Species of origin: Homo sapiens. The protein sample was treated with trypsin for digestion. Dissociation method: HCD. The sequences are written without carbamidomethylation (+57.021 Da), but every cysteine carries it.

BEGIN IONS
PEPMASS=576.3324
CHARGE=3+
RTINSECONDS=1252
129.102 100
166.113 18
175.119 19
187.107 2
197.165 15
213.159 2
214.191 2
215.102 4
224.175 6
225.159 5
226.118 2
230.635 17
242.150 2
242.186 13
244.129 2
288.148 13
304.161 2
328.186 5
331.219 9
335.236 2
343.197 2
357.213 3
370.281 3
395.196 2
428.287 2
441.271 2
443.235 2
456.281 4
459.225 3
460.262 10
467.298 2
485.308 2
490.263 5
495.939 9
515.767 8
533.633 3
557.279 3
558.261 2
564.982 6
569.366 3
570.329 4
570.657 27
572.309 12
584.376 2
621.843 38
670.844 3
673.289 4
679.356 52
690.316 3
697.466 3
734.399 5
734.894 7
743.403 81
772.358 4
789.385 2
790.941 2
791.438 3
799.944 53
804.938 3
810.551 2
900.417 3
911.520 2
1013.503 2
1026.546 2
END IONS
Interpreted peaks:
175.119 y1 +R
331.219 y2 +R
166.113 y2++
460.262 y3 +E
230.635 y3++
288.148 y4++ +D
690.316 y5 +D
789.385 y6 +V
395.196 y6++
459.225 y7++ +Q
515.767 y8++ +L
572.309 y9++ +L
621.843 y10++ +V
679.356 y11++ +D
743.403 y12++ +K
495.939 y12+++
799.944 y13++ +L
533.633 y13+++
242.186 b2 +KL
370.281 b3 +K
485.308 b4 +D
584.376 b5 +V
697.466 b6 +L
810.551 b7 +L
443.235 y3-NH3
557.279 y4-H2O
558.261 y4-NH3
673.289 y5-NH3
772.358 y6-NH3
900.417 y7-NH3
1013.503 y8-NH3
670.844 y11-NH3++
734.399 y12-H2O++
734.894 y12-NH3++
790.941 y13-H2O++
791.438 y13-NH3++
224.175 b2-H2O
225.159 b2-NH3
467.298 b4-H2O
214.191 a2
570.329 precursor-H2O+++
570.657 precursor-NH3+++
187.107 internal DV-CO
213.159 internal VL
215.102 internal DV
242.150 internal LQ
244.129 internal KD
328.186 internal DVL
343.197 internal KDV
357.213 internal LKD
441.271 internal DVLL
456.281 internal LKDV
Matches:
* KLKDVLLQVDDERR | 0.99
Matched intensity: 78% | Cleavages seen: 13 of 13 | Protein: Myosin-9 (MYH9, P35579) | Protein positions: 1843-1856 | Observed mass: 1725.975 Da | Order not fixed by the main ion series: none